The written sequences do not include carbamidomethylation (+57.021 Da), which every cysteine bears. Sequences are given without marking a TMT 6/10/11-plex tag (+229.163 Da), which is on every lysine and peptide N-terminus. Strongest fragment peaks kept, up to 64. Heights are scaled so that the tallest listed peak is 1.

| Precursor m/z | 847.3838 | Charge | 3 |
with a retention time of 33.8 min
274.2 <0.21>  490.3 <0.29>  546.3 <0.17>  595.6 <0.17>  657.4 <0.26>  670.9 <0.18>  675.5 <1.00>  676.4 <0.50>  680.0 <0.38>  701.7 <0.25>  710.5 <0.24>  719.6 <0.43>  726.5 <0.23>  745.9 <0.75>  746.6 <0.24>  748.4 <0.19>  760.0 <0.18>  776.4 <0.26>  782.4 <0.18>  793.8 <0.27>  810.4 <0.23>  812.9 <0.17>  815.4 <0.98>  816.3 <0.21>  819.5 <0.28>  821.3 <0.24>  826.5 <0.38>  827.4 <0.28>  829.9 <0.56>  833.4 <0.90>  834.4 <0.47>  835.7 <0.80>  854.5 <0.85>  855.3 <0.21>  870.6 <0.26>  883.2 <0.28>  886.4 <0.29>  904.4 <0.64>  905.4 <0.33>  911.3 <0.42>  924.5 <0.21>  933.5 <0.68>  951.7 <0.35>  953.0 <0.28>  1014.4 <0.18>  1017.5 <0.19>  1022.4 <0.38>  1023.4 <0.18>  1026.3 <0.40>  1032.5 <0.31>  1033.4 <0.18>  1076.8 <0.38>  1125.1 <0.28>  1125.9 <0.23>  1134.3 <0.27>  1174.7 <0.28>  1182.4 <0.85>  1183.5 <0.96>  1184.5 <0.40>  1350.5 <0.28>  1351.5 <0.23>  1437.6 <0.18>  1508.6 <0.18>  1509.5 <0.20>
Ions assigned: {"274.2": "y2", "490.3": "y4", "595.6": "y12 2+", "670.9": "y14-H2O 2+", "680.0": "y14 2+", "710.5": "b11-H2O 2+", "719.6": "b11 2+", "745.9": "b12-H2O 2+", "748.4": "b4", "760.0": "y15 2+", "776.4": "y7", "833.4": "y8", "834.4": "y8 iso1", "854.5": "b14 2+", "883.2": "b15 2+", "886.4": "y9-H2O", "904.4": "y9", "905.4": "y9 iso1", "924.5": "b16-H2O 2+", "933.5": "b16 2+", "953.0": "b17-H2O 2+", "1014.4": "y10-H2O", "1022.4": "b7", "1023.4": "b7 iso1", "1026.3": "b18 2+", "1032.5": "y10", "1033.4": "y10 iso1", "1076.8": "b19 2+", "1125.1": "b20-H2O 2+", "1134.3": "b20 2+", "1174.7": "b21-H2O 2+", "1182.4": "b8", "1183.5": "b21 2+", "1350.5": "b10", "1351.5": "b10 iso1", "1437.6": "b11", "1508.6": "b12", "1509.5": "b12 iso1"}
Peptide matches:
1) EQCTGGCCPASAQAGTGQTDVR (prob. 99%)
Modifications: only the fixed ones
Molecular formula: C95[13C]4H163N32[15N]O39S3
Calculated monoisotopic mass: 2539.1053 Da
Precursor mass error: +9.6 ppm
Matched intensity: 60%
Bonds covered: 14 of 21
Order taken from the database: E1-T4, G5-C7, P9-A10, G17-Q18

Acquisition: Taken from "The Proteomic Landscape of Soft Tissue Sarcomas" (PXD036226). Derived from Homo sapiens. Recorded for this sample: material: formalin-fixed paraffin-embedded tumour tissue; clinical group: soft tissue sarcoma; mixed: 10 sarcoma patient samples plus pooled reference; fraction: high-pH fraction 04. The digest was prepared with trypsin. Which instrument and fragmentation? Orbitrap Fusion Lumos and CID. Fragments were measured at unit resolution, so match them within 0.5 m/z.